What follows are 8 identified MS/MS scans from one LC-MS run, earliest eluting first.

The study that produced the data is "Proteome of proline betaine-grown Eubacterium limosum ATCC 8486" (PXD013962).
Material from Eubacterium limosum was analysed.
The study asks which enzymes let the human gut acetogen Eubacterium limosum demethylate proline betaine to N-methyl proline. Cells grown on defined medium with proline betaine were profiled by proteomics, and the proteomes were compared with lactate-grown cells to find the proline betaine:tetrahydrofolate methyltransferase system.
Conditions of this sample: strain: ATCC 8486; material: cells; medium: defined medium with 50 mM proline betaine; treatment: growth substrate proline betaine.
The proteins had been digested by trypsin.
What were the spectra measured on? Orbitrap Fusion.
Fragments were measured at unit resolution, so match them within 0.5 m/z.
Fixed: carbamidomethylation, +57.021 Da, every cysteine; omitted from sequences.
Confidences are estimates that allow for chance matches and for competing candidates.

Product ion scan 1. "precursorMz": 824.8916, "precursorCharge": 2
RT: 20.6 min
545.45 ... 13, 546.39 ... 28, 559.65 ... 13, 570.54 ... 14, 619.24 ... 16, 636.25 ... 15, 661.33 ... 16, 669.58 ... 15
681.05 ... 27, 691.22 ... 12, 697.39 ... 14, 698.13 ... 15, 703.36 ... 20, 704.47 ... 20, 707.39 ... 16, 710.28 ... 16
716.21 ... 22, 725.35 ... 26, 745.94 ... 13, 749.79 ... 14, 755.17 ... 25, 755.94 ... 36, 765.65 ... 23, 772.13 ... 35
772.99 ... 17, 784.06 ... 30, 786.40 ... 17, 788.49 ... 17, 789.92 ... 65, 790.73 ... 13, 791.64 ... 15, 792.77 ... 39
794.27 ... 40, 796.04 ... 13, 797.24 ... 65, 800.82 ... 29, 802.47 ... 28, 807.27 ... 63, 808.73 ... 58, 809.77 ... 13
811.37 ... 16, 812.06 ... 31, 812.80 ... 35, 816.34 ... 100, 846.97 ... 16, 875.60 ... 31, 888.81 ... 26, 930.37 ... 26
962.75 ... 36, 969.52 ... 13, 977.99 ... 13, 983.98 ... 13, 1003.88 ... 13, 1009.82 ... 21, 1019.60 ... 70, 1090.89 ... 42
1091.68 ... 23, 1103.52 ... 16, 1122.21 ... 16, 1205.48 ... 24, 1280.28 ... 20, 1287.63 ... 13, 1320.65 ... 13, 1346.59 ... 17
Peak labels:
mz,ion
816.34,parent-H2O^2
1019.60,y9
1090.89,y10
962.75,y8
875.60,y7
546.39,y4
1205.48,y11
788.49,y6
1346.59,b13
1103.52,b11
1320.65,y12
Candidate peptides:
1. SLQDDAGSSLENEKR, confident
Error: -0.8 ppm
Bond coverage: 9 of 14
Order taken from the database: S1-Q3, L10-E11, N12-E13, K14-R15

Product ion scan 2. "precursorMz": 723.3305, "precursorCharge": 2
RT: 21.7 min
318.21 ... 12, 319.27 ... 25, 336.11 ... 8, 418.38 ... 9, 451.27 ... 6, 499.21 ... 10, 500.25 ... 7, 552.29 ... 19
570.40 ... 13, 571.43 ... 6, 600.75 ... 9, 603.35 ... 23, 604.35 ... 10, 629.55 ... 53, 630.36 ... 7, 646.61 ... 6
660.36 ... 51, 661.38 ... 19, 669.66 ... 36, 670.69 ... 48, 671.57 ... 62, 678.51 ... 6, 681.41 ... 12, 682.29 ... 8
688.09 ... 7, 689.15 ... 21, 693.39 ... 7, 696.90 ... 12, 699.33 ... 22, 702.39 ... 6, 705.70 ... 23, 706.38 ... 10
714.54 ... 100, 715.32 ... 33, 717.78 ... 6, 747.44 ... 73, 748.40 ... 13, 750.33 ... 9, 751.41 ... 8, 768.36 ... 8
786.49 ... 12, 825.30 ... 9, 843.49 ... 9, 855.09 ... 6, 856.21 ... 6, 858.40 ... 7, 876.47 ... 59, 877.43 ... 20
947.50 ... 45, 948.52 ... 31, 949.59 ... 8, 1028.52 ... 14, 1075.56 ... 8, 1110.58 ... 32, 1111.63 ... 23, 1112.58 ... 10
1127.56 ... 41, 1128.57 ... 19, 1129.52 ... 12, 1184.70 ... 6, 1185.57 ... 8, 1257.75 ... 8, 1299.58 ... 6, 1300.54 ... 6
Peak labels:
mz,ion
714.54,parent-H2O^2
747.44,y8
876.47,y9
629.55,y12^2
660.36,y7
947.50,y10
1127.56,b11
1110.58,y11
948.52,y10 M+1
319.27,y3
603.35,y6
1111.63,y11 M+1
699.33,b6
877.43,y9 M+1
552.29,b5-H2O
1128.57,b11 M+1
661.38,y7 M+1
1028.52,b10
570.40,b5
748.40,y8 M+1
786.49,b7
681.41,b6-H2O
318.21,b3-H2O
604.35,y6 M+1
499.21,b4
418.38,y4
843.49,b8
336.11,b3
768.36,b7-H2O
1257.75,y12
858.40,y9-H2O
1299.58,b13
571.43,b5 M+1
1184.70,b12
1300.54,b13 M+1
Candidate peptides:
1. TSFYAESGGQVGDK, confident
Error: -0.4 ppm
Bond coverage: 11 of 13
Taxon: Eubacterium limosum
Order taken from the database: T1-S2, G9-Q10

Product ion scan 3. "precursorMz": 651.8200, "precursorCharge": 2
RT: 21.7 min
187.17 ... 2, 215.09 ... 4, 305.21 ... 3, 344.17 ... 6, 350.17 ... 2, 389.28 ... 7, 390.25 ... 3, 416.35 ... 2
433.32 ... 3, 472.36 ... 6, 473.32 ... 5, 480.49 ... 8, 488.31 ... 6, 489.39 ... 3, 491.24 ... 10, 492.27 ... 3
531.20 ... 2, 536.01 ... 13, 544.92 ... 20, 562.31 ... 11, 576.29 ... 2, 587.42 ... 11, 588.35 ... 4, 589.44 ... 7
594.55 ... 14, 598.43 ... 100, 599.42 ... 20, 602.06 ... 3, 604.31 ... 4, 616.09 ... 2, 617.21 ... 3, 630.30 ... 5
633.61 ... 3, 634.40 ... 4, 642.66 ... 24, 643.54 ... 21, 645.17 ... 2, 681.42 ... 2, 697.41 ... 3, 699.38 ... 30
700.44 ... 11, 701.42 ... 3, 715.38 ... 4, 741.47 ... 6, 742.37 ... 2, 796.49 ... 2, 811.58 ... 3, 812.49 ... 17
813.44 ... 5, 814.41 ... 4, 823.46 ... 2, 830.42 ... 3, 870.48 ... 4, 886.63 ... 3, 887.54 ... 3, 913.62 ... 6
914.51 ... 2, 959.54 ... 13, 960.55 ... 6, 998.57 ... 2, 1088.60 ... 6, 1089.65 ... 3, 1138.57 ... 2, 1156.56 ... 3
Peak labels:
mz,ion
699.38,y6
642.66,parent-H2O^2
544.92,y9^2
812.49,y7
594.55,y10^2
536.01,y9-H2O^2
959.54,y8
562.31,y5
700.44,y6 M+1
491.24,b4
1088.60,y9
344.17,b3
741.47,b6
960.55,y8 M+1
813.44,y7 M+1
604.31,b5
870.48,b7
215.09,b2
433.32,y4
305.21,y3
1156.56,b10
1089.65,y9 M+1
492.27,b4 M+1
998.57,b8
416.35,y4-NH3
1138.57,b10-H2O
187.17,a2
742.37,b6 M+1
681.42,y6-H2O
Candidate peptides:
1. DVEFIHEQSAK, confident
Error: +0.2 ppm
Bond coverage: 9 of 10
Order taken from the database: S9-A10

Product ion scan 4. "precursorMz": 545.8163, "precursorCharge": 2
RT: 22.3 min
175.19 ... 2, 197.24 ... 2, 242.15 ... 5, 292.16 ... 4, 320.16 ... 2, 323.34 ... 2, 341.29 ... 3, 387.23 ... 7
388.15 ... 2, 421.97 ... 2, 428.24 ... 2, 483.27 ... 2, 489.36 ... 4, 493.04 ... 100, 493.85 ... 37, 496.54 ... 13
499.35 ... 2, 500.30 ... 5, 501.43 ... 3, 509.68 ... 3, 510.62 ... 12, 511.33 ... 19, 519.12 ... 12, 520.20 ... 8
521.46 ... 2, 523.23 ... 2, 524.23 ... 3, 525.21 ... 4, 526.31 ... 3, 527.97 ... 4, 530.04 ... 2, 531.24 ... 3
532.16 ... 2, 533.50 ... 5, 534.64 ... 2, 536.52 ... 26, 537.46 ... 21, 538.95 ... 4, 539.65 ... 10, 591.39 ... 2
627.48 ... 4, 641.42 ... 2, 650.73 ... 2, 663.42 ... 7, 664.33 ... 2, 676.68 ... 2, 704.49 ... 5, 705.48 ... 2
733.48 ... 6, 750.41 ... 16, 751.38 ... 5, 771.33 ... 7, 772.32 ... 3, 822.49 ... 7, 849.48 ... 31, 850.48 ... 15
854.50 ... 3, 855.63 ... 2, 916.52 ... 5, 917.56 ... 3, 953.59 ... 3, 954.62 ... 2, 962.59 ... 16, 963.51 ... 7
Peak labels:
mz,ion
849.48,y7
750.41,y6
962.59,y8
850.48,y7 M+1
963.51,y8 M+1
663.42,y5
387.23,y3
733.48,y6-NH3
751.38,y6 M+1
704.49,b6
500.30,y4
242.15,b2
916.52,b8
917.56,b8 M+1
341.29,b3
705.48,b6 M+1
483.27,y4-NH3
591.39,b5
428.24,b4
388.15,y3 M+1
664.33,y5 M+1
175.19,y1
Candidate peptides:
1. KIVSYLPDR, confident
Error: -0.2 ppm
Bond coverage: 7 of 8
Order taken from the database: P7-D8

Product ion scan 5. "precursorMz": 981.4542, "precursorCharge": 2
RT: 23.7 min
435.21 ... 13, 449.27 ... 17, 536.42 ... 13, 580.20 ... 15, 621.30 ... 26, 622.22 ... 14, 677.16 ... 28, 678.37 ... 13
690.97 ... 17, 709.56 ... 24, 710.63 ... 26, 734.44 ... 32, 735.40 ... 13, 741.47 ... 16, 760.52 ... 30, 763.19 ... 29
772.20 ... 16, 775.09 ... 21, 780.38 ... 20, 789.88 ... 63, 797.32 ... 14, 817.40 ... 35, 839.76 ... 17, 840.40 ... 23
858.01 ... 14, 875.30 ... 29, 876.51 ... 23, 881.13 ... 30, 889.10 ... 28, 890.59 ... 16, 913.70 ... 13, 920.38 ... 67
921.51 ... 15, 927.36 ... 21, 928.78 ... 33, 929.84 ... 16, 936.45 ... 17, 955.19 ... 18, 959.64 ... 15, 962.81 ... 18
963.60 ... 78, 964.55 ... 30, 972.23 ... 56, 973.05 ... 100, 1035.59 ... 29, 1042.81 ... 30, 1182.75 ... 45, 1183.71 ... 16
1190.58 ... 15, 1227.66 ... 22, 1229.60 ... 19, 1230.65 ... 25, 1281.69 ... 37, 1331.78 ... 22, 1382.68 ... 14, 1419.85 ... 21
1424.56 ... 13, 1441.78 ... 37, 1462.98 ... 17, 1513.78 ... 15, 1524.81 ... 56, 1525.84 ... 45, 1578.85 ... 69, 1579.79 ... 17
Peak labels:
mz,ion
1578.85,y14
920.38,y9
789.88,y14^2
972.23,parent-H2O^2
1182.75,y11
1281.69,y12
1441.78,y13
875.30,y16^2
1035.59,y10
927.36,b8
780.38,b7
839.76,y15^2
1579.79,y14 M+1
449.27,y5
1183.71,y11 M+1
1513.78,b13
921.51,y9 M+1
Candidate peptides:
1. NVAVHCVFDNEEVGSGTK, confident
Error: -0.5 ppm
Bond coverage: 9 of 17
Order taken from the database: N1-V2, N10-V13, G14-K18

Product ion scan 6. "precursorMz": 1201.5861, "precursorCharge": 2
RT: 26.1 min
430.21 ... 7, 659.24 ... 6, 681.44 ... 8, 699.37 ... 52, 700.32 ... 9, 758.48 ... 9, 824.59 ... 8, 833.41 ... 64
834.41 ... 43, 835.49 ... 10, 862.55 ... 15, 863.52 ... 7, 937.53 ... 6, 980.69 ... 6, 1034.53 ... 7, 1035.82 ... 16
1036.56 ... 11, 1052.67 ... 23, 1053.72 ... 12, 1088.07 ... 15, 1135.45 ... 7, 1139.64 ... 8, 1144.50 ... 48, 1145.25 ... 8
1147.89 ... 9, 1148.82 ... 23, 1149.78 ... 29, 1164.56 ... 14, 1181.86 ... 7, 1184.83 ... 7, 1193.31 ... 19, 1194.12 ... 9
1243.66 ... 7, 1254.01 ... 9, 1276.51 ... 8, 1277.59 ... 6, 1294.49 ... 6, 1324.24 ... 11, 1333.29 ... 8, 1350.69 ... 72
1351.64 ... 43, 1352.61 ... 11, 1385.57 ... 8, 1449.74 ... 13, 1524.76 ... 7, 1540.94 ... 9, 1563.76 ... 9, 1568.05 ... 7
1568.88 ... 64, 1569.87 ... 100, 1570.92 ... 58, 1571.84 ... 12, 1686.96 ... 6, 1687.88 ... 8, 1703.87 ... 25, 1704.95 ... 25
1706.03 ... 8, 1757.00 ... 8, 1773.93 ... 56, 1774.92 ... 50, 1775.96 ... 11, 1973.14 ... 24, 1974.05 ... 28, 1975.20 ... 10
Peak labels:
mz,ion
1350.69,y12
1773.93,y16
699.37,y7
1774.92,y16 M+1
1144.50,y21^2
1351.64,y12 M+1
1149.78,b11
1974.05,b18 M+1
1703.87,b15
1704.95,b15 M+1
1973.14,b18
1052.67,b10
862.55,y8
1449.74,y13
1053.72,b10 M+1
1563.76,y14
700.32,y7 M+1
1540.94,b14
1757.00,y16-NH3
1687.88,b15-NH3 M+1
1139.64,y10
681.44,y7-H2O
863.52,y8 M+1
430.21,y4
1034.53,b10-H2O
1686.96,b15-NH3
Candidate peptides:
1. DISQGKPINVPNNYYPGDDPAK, probable
Error: +1.1 ppm
Bond coverage: 10 of 21
Taxon: Eubacterium limosum
Order taken from the database: I2-K6, P7-I8, N13-Y14, P16-D18, D19-K22

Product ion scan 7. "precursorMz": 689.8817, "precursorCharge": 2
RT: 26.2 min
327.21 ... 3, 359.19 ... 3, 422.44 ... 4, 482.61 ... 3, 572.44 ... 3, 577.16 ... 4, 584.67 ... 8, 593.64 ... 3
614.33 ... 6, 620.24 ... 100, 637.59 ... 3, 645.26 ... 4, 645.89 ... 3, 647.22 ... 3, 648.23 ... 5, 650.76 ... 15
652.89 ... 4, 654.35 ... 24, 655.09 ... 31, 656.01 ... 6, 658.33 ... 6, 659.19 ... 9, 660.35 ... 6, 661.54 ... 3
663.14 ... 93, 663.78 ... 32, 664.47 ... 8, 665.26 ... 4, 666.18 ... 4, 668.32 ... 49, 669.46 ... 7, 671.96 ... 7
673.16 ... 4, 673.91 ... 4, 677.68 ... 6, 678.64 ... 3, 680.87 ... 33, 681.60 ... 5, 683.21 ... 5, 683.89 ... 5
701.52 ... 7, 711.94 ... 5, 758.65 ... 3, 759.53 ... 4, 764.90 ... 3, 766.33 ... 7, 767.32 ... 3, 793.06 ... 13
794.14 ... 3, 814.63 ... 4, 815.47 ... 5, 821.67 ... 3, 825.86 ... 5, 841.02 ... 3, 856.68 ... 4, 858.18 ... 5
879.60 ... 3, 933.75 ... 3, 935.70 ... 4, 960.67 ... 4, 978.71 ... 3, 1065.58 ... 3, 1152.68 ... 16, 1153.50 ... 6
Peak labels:
mz,ion
680.87,parent-H2O^2
1152.68,y10
701.52,y6
1153.50,y10 M+1
815.47,y7
572.44,y5
359.19,y3
1065.58,y9
Candidate peptides:
1. LLSSYNENVIVK, probable
Error: -1.1 ppm
Bond coverage: 6 of 11
Taxon: Eubacterium limosum
Order taken from the database: S4-Y5, N8-V9, I10-K12

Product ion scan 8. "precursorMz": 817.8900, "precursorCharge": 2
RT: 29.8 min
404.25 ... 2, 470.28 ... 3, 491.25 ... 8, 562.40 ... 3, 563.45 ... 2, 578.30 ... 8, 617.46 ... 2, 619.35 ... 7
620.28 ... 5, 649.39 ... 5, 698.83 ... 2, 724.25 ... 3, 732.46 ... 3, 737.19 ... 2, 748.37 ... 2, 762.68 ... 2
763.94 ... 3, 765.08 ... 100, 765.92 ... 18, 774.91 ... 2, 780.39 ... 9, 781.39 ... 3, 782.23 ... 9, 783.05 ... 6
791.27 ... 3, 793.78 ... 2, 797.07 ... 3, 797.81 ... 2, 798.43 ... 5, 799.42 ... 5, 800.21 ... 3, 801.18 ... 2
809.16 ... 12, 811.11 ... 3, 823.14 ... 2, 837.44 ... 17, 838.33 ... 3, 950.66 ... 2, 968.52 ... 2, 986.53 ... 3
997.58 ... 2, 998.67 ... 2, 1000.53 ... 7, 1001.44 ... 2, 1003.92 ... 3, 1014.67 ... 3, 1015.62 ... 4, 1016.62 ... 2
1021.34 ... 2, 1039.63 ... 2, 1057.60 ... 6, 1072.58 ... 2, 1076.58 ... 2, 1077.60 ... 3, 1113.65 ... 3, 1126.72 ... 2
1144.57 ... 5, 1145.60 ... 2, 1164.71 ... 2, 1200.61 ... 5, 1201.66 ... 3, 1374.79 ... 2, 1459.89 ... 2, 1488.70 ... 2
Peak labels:
mz,ion
837.44,y8
809.16,parent-H2O^2
780.39,y7
578.30,y5
491.25,y4
1000.53,y9
1057.60,b10
649.39,y6
798.43,b7
1200.61,y11
1144.57,b11
838.33,y8 M+1
781.39,y7 M+1
986.53,b9
1201.66,y11 M+1
1113.65,y10
1001.44,y9 M+1
1039.63,b10-H2O
1488.70,b14
968.52,b9-H2O
404.25,y3
1145.60,b11 M+1
Candidate peptides:
1. STFVSLYGMASSQEK, confident
Error: -0.2 ppm
Bond coverage: 10 of 14
Order taken from the database: S1-V4, Q13-E14